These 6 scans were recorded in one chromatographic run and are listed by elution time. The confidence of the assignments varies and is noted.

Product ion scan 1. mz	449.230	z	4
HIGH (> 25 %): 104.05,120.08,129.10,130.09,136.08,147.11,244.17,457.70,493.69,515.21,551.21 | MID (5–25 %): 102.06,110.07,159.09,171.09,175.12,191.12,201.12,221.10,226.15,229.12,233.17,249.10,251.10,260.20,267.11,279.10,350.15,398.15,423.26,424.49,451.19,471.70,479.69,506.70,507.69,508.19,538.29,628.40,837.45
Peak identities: 147.11 is y1 +K, 260.20 is y2 +L, 423.26 is y3 +Y, 538.29 is y4 +D, 837.45 is y6 +NK(+57.02), 398.15 is b3 +MEH, 129.10 is y1-H2O, 130.09 is y1-NH3, 102.06 is immonium E, 104.05 is immonium M, 110.07 is immonium H, 120.08 is immonium F, 136.08 is immonium Y
Best candidate: MEHVEAFINK(+57.02)DYLK (speculative, 35%)

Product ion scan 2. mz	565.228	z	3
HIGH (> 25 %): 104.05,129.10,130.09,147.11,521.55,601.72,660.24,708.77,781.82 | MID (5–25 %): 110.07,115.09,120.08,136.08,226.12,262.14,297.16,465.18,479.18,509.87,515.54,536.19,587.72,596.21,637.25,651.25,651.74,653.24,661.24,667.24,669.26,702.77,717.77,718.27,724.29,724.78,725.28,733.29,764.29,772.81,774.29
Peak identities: 147.11 is y1 +K, 262.14 is y2 +D, 669.26 is y12++, 733.29 is y13++ +Q, 781.82 is y14++ +P, 521.55 is y14+++, 129.10 is y1-H2O, 130.09 is y1-NH3, 724.29 is y13-H2O++, 724.78 is y13-NH3++, 772.81 is y14-H2O++, 226.12 is int. PQ, 297.16 is int. PQA, 104.05 is immonium M, 120.08 is immonium F, 725.28 is y13-NH3++ iso1
Best candidate: MPQASFQEMGGMVDK with a calcium ion in place of two protons (+37.947 Da) (unlocalised) (tentative, 40%)

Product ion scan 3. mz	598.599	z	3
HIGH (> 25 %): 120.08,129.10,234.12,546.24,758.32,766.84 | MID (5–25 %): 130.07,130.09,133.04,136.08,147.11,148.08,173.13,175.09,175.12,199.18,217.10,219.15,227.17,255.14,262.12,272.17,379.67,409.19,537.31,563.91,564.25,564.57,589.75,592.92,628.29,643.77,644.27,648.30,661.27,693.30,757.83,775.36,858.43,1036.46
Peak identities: -
Best candidate: no peptide assigned

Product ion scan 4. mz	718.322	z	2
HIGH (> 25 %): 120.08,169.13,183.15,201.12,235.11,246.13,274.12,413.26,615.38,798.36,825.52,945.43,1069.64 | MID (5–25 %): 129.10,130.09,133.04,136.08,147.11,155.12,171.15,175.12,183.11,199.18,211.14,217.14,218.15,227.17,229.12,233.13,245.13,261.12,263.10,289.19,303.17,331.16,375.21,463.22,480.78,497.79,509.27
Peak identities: 147.11 is y1 +K, 218.15 is y2 +A, 289.19 is y3 +A, 509.27 is y5 +GY, 798.36 is y8 +SSD, 945.43 is y9 +F, 263.10 is b2 +DF, 129.10 is y1-H2O, 130.09 is y1-NH3, 201.12 is y2-NH3, 235.11 is a2, 229.12 is int. N(+0.98)L, 463.22 is int. N(+0.98)LFS, 120.08 is immonium F, 136.08 is immonium Y
Best candidate: DFN(+0.98)LFSSDGYAAK (firm, 98%)
Chemical formula: C65H90N14O23 | Intensity explained: 44% | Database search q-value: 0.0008 | Residues whose order the peaks leave open: D1-F2, N3-L4, S6-D8, G9-Y10

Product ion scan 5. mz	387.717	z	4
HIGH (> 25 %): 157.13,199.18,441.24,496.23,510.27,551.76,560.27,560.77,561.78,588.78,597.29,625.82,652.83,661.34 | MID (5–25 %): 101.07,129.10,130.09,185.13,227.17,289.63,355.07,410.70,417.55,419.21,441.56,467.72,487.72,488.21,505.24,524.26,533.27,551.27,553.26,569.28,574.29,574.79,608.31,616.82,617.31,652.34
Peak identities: -
Best candidate: none found

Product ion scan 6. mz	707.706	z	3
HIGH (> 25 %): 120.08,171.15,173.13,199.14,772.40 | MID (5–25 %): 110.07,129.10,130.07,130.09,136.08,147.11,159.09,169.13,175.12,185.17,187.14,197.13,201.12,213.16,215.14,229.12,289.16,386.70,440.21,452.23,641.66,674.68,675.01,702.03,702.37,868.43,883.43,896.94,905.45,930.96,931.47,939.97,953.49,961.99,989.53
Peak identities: -
Best candidate: no reliable match

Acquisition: The origin of the sample is Salmo salar. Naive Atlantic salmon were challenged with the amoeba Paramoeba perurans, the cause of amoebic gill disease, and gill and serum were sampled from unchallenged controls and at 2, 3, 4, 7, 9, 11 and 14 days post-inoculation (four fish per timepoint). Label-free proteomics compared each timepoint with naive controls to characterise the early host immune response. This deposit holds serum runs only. The sample: material: blood serum. Proteins were subjected to digestion with trypsin. Instrument: Q Exactive; fragmentation: HCD.